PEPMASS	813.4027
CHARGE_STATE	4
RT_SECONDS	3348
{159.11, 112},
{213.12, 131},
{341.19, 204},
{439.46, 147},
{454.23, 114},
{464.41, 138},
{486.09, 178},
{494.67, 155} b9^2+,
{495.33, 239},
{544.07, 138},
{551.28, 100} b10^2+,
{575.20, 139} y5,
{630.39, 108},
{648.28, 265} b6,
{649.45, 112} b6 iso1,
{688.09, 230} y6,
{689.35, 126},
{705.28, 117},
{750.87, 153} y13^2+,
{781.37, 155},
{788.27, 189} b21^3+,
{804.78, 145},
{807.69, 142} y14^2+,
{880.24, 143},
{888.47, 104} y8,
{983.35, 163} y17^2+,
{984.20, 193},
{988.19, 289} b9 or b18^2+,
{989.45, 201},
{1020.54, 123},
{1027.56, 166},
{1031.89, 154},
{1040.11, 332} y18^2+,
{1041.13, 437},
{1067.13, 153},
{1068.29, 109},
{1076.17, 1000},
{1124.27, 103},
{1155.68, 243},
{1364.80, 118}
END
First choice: SPHTPQPDQIANGFFLHSQEMSILNSNIK
Conf.: 0.90
Modified residues: none; Formula: C143H220N40O45S; Precursor mass error: -1.8 ppm; Intensity explained: 31%; Cleavages seen: 10 of 28; Protein match: Calmodulin-regulated spectrin-associated protein 2 (CAMSAP2, Q08AD1); Residues: 566-594; Species: Homo sapiens; Residues the ladder does not order: S1-Q6, P7-Q9, G13-F15, H17-M21, S22-I23, N25-K29

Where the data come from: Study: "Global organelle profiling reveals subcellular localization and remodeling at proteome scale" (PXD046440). The study's record names Homo sapiens and Human coronavirus OC43. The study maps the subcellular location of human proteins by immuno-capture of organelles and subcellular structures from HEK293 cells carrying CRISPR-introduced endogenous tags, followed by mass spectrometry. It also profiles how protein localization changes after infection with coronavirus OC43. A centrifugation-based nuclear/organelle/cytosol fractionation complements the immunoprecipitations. Experimental condition: strain: HEK293; material: cells. The sample was digested using trypsin. Setup: Orbitrap Fusion Lumos, HCD. Fragment m/z values are accurate only to about 0.5.